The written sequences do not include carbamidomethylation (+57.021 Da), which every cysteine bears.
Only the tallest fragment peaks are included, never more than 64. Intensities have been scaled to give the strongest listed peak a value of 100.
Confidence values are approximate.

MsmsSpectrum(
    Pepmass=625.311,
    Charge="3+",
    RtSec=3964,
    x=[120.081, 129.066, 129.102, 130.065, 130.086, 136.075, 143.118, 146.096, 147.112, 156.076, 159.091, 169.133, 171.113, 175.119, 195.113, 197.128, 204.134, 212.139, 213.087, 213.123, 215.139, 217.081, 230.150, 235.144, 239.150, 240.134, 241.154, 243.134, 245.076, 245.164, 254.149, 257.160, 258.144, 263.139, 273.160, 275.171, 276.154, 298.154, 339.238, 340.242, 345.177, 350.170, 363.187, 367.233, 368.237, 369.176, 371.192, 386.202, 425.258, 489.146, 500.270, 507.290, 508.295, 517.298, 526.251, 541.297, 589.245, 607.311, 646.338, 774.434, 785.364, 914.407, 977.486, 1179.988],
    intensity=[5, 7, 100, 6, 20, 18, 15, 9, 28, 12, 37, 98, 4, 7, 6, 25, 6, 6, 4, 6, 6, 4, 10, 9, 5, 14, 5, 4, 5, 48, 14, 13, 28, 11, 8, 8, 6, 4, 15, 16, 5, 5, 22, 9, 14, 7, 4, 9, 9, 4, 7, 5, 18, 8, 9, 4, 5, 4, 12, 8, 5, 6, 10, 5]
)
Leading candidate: [+26.0157]-AVTKDEDEWKELEQK
Confidence: 85%
Other contenders: none in contention
Modifications: an acetaldehyde adduct on the N-terminus
Protein's organism: Homo sapiens
Observed mass: 1872.911 Da
Peak assignments: 129.102 y1-H2O | 130.086 y1-NH3 | 147.112 y1 | 159.091 imm(W) | 169.133 a2 | 197.128 b2 | 257.160 y2-H2O | 258.144 y2-NH3 | 275.171 y2 | 345.177 internal TKD | 371.192 internal LEQ | 386.202 y3-H2O | 489.146 internal DEDE | 500.270 y4-NH3 | 517.298 y4 | 526.251 y12^3+ | 541.297 b5 | 646.338 y5 | 774.434 y6 | 785.364 b7 | 914.407 b8

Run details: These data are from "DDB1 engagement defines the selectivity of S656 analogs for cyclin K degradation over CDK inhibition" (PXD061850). The sample derives from Homo sapiens. Digestion enzyme: trypsin. Fragmentation was carried out by HCD, with Q Exactive HF as the instrument.